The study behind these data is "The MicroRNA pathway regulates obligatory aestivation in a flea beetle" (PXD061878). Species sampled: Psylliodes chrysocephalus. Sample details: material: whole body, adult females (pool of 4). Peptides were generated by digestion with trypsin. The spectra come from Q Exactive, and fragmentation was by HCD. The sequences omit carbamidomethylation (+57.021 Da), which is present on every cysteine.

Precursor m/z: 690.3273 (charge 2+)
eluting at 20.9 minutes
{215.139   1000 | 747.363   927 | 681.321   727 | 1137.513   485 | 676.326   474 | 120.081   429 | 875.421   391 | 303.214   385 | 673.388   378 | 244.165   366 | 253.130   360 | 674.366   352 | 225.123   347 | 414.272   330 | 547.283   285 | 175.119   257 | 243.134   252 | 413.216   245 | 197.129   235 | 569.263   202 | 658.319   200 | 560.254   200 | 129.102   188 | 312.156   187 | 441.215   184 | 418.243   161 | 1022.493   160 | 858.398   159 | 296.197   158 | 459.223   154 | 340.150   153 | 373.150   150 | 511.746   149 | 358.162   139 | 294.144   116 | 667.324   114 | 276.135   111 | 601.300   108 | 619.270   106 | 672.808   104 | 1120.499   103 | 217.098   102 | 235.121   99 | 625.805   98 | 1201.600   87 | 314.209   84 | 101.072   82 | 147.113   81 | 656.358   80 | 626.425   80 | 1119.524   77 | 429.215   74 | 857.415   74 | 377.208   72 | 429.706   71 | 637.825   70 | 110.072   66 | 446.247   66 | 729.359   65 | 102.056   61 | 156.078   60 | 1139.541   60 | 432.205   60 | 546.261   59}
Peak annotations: imm. Q 101.072 | a1 102.056 | imm. F 120.081 | y1-H2O 129.102 | y1 147.113 | a2 215.139 | b2-H2O 225.123 | b2 243.134 | internal-FQ 276.135 | y2 303.214 | b3-H2O 340.150 | b3 358.162 | y3 418.243 | y7-NH3 2+ 429.706 | y8 2+ 511.746 | y4 547.283 | y9-H2O 2+ 560.254 | y9 2+ 569.263 | y10 2+ 625.805 | y5-H2O 658.319 | y5 676.326 | parent-H2O 2+ 681.321 | y6-H2O 729.359 | y6 747.363 | y7-H2O 857.415 | y7-NH3 858.398 | y7 875.421 | y8 1022.493 | y9-NH3 1120.499 | y9 1137.513
Putative peptide: ELS(+27.99)FQAEEDRK, strong
Modified residues: formylation on S3
Formula: C58H90N16O23
Theoretical neutral mass: 1378.6365 Da
Mass error: +2.6 ppm
Matched intensity: 62%
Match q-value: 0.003
Protein: Myosin heavy chain, muscle (PSYICH_LOCUS1747, A0A9P0CBR1)
Location: 1846-1856
Order not shown by the fragments: none